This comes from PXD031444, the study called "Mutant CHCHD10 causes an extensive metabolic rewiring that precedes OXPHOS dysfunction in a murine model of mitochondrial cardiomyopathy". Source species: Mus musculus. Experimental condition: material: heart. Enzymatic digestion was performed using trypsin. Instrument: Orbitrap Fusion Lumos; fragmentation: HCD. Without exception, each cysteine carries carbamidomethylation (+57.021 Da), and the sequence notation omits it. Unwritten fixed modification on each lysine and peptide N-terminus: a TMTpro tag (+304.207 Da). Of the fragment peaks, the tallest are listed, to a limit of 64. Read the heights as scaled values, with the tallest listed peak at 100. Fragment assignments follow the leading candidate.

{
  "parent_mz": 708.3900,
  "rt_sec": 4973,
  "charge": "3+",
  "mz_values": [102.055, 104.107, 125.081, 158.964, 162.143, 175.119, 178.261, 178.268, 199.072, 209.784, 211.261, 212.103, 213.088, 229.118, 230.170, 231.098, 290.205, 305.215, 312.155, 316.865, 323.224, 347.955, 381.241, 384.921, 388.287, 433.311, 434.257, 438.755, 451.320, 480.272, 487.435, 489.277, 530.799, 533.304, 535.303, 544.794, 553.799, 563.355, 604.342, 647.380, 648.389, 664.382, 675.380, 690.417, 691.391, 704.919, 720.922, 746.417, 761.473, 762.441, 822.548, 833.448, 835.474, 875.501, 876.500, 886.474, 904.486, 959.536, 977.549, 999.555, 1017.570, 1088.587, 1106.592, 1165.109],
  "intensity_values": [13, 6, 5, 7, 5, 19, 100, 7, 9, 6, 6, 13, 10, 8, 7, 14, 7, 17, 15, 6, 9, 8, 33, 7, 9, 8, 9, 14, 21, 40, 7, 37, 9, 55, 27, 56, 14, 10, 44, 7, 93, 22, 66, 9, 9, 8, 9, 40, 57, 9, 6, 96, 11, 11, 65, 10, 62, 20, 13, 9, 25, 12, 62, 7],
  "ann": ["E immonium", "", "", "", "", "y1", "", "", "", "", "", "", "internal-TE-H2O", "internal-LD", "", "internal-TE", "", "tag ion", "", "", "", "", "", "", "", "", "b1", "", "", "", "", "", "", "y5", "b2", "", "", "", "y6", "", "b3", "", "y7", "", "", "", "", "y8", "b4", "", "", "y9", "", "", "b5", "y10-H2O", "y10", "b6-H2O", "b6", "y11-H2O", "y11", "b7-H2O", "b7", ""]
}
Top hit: ETLLDTELASAAAGTSLR
Est. probability: 0.99
Not ruled out: none found
Mods: only the fixed ones
Elemental formula: C84[13C]7H156N22[15N]2O33
Monoisotopic mass: 2122.1442 Da
Matched intensity: 59%
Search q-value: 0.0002
Measured neutral mass: 2122.148 Da
Residues the ladder does not order: G14-L17